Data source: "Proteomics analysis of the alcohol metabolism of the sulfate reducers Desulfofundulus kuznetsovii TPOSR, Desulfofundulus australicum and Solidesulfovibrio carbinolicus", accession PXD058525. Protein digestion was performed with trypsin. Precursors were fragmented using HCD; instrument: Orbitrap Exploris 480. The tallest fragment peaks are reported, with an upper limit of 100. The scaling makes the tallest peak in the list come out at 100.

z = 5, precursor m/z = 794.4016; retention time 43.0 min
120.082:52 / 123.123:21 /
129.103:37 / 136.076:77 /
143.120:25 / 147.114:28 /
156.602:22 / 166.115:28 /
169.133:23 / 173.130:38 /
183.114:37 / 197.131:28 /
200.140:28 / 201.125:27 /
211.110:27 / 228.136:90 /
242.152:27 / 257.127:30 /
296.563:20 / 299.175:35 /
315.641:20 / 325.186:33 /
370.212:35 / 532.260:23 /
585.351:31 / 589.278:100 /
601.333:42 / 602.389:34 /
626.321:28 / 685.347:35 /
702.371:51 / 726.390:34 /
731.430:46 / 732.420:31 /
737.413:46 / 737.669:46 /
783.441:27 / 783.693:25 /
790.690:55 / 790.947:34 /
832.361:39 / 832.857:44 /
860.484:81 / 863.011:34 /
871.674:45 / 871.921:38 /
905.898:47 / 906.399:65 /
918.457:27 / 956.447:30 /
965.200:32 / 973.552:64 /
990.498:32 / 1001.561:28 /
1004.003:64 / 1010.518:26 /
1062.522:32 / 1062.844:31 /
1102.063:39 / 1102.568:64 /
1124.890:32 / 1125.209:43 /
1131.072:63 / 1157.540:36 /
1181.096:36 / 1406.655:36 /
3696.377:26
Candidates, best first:
- LNAAVQSVIQEIIKEHDAVVFNGDGYSEEWHAEAAK: highly likely
Modifications: none | Matched intensity: 30% | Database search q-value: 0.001 | Source protein: Glutamine synthetase type III (C3Y92_15645, A0A4P6HNE3) | Location: 521-556 | Measured neutral mass: 3966.972 Da | Order not shown by the fragments: L1-N2, V5-V8, I9-V20, N22-Y26, S27-A35
Fragment assignments: 120.08 is imm(F); 129.10 is y1-H2O; 136.08 is imm(Y); 147.11 is y1; 200.14 is a2; 201.13 is y2-NH3; 211.11 is b2-NH3; 228.14 is b2; 242.15 is int. AAV; 257.13 is int. NAA; 299.18 is b3; 370.21 is b4; 783.44 is b8; 832.36 is y15++; 832.86 is y15++ 13C; 905.90 is y16++; 906.40 is y16++ 13C; 1062.52 is y28+++; 1157.54 is y10